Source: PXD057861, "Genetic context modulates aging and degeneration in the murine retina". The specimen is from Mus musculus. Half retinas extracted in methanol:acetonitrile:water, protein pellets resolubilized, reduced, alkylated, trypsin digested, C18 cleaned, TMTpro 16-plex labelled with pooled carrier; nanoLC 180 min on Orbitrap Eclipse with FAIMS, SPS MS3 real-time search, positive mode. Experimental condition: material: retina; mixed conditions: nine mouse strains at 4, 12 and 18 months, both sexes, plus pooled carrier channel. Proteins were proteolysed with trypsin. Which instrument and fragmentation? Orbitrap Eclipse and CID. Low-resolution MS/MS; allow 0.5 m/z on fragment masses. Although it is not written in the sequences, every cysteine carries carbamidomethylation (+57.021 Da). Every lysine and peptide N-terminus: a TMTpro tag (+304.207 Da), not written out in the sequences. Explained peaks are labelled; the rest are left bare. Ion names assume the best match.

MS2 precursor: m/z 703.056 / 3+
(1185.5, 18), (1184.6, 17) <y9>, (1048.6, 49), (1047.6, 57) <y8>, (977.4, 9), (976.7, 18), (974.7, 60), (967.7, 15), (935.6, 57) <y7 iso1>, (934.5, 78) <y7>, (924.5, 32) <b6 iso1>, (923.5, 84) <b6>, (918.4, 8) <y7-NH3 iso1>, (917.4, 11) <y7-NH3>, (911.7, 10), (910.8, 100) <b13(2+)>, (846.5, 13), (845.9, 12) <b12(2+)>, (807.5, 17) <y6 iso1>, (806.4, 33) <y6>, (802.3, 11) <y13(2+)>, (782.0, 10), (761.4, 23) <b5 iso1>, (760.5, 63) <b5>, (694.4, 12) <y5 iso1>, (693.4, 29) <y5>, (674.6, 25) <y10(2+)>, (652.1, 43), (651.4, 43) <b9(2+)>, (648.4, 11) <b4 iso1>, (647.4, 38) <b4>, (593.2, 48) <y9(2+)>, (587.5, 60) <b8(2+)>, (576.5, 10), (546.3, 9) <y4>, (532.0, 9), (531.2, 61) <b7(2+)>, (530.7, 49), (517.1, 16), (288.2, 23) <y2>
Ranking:
- AEAAIYHLQLFEELR [0.99]
Molecular formula: C91[13C]7H152N22[15N]2O27 | Theoretical neutral mass: 2106.1434 Da | Cleavages seen: 11 of 14 | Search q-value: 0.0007 | Neutral mass: 2106.146 Da | Peptide ends: one end was not made by the enzyme | Residues the ladder does not order: A1-E2, L14-R15